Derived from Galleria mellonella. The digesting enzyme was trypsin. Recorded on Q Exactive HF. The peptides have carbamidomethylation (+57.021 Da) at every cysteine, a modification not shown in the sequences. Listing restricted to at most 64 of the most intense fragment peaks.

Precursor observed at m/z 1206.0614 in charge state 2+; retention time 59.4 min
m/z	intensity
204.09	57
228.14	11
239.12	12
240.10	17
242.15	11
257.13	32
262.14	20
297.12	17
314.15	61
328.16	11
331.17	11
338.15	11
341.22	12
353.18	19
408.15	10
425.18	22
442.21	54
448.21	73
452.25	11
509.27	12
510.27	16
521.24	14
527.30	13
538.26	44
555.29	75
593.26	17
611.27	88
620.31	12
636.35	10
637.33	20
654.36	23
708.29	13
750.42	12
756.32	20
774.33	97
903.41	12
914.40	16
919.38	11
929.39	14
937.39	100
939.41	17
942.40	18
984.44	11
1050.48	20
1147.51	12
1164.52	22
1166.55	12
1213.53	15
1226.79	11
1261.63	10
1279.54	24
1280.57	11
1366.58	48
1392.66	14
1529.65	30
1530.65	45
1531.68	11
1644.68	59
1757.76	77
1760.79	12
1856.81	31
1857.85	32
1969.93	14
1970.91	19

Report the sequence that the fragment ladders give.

With m/z 1206.0614 and charge 2+, the precursor has a neutral mass of 2410.108 Da.

We read the y series from the C-terminus, starting from water plus a proton (19.018):
y2 262.14: +243.12 = a gap consistent with D + K, or R + S
y(n) 448.21: +186.07 = a gap consistent with W, or A + D, or E + G
y(n) 611.27: +163.06 = Y
y(n) 774.33: +163.06 = Y
y(n) 937.39: +163.06 = Y
y(n) 1050.48: +113.09 = L/I
y(n) 1164.52: +114.04 = N
y(n) 1279.54: +115.02 = D
y(n) 1366.58: +87.04 = S
y(n) 1529.65: +163.07 = Y
y(n) 1644.68: +115.03 = D
y(n) 1757.76: +113.08 = L/I
y(n) 1856.81: +99.05 = V
Remaining mass between the last y ion and MH+: 554.31 = residues left unassigned

b series read N-terminus first; origin at a proton (1.007):
b(n) 314.15: +313.14 = residues left unassigned
b(n) 442.21: +128.06 = Q
b(n) 555.29: +113.08 = L/I
b(n) 654.36: +99.07 = V

Partial sequence: {313.14}QLVLDYSDNLYYY{186.07}{243.12}. L is written for L/I.

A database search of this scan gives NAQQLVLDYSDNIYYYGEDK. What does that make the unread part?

313.14 = NAQ (calculated 313.139)
186.07 = GE (calculated 186.064)
243.12 = DK (calculated 243.122)
Total: 2410.096 Da calculated, 2410.108 Da from the precursor.

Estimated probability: 99%
Identified fragments: 228.14 int. NI, 242.15 int. QL, 257.13 int. QQ, 262.14 y(2), 297.12 b(3)-NH3, 314.15 b(3), 328.16 int. AQQ, 341.22 int. QLV, 425.18 b(4)-NH3, 442.21 b(4), 448.21 y(4), 527.30 a(5), 538.26 b(5)-NH3, 555.29 b(5), 593.26 y(5)-H2O, 611.27 y(5), 636.35 b(6)-H2O, 637.33 b(6)-NH3, 654.36 b(6), 750.42 b(7)-NH3, 756.32 y(6)-H2O, 774.33 y(6), 919.38 y(7)-H2O, 937.39 y(7), 1050.48 y(8), 1147.51 y(9)-NH3, 1164.52 y(9), 1279.54 y(10), 1366.58 y(11), 1529.65 y(12), 1530.65 y(12) isotope, 1644.68 y(13), 1757.76 y(14), 1856.81 y(15), 1969.93 y(16), 1970.91 y(16) isotope